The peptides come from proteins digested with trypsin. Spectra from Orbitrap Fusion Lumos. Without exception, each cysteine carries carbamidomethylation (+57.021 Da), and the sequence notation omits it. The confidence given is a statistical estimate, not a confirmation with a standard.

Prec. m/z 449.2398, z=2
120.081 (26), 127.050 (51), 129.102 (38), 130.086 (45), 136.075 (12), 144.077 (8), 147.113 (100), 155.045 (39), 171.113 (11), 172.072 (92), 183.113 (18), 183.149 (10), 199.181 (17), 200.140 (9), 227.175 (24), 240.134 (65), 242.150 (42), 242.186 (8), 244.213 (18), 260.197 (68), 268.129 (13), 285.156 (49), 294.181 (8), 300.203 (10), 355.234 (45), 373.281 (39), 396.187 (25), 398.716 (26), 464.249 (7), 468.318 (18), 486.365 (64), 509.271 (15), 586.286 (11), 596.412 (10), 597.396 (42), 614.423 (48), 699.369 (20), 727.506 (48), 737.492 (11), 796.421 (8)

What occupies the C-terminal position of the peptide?
K = lysine.

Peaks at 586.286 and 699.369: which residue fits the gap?
It works out to 113.083, which fits leucine or isoleucine (L/I) (residue mass 113.084).

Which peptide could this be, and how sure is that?
TPLEYFK
How sure: 0.99

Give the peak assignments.
y1 +K	147.11
y2 +F	294.18
y4 +EY	586.29
y5 +L	699.37
y6 +P	796.42
y6(2+)	398.72
y1-18	129.10
y1-17	130.09
a2	171.11
immonium F	120.08
immonium Y	136.08